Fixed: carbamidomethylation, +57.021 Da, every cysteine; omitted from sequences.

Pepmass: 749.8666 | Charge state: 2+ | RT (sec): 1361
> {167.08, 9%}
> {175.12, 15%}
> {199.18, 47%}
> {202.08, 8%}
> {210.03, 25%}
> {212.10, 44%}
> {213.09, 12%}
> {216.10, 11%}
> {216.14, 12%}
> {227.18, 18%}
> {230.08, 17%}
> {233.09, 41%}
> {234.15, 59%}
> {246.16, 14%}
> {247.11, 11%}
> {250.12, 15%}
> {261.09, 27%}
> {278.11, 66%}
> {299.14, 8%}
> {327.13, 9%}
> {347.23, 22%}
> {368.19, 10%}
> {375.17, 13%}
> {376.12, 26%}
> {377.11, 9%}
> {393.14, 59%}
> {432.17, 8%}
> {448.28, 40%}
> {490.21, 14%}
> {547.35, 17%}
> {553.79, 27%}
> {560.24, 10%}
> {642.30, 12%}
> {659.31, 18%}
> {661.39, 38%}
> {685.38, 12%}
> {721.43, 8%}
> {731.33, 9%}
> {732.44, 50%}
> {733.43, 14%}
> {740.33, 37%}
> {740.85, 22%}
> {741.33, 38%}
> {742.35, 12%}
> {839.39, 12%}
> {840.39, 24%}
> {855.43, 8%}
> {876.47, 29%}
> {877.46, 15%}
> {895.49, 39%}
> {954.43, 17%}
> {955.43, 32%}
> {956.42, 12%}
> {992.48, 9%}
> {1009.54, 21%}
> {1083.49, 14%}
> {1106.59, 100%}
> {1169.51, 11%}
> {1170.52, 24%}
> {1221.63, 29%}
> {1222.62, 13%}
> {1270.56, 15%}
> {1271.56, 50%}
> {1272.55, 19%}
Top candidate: YNDPNYANVTISK, 0.99
Elemental formula: C66H99N17O23; Monoisotopic mass: 1497.7100 Da; Matched intensity: 51%; Backbone bonds with an ion: 9 of 12; Order taken from the database: Y1-N2, Y6-A7, S12-K13
Annotation: 1106.59: y10, 278.11: b2, 234.15: y2, 393.14: b3, 212.10: PN internal, 448.28: y4, 895.49: y8, 661.39: y6, 1221.63: y11, 261.09: b2-17, 553.79: y10(2+), 376.12: b3-17, 347.23: y3, 740.85: parent-18(2+), 1009.54: y9, 659.31: PNYANV internal, 547.35: y5, 230.08: ND internal, 250.12: a2, 375.17: PNY internal, 216.14: y2-18, 213.09: DP internal, 560.24: PNYAN internal, 327.13: NDP internal, 202.08: ND-28 internal
Probably mixed in: LLTSQDVSYDEAR, 2+, precursor 748.87. Ions: 175.12: y1, 227.18: b2, 246.16: y2, 740.33: y6, 839.39: y7, 954.43: y8, 1169.51: y10, 1270.56: y11

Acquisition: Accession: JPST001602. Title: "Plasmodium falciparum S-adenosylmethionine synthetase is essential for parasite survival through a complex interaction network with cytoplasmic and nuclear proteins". Sample details: organism: Plasmodium falciparum; strain: NF54; extract: streptavidin pull-down of biotinylated proteins; method: nanoLC-MS/MS Orbitrap Exploris 480 DDA positive mode. Proteolytic enzyme: trypsin. Fragmentation by HCD.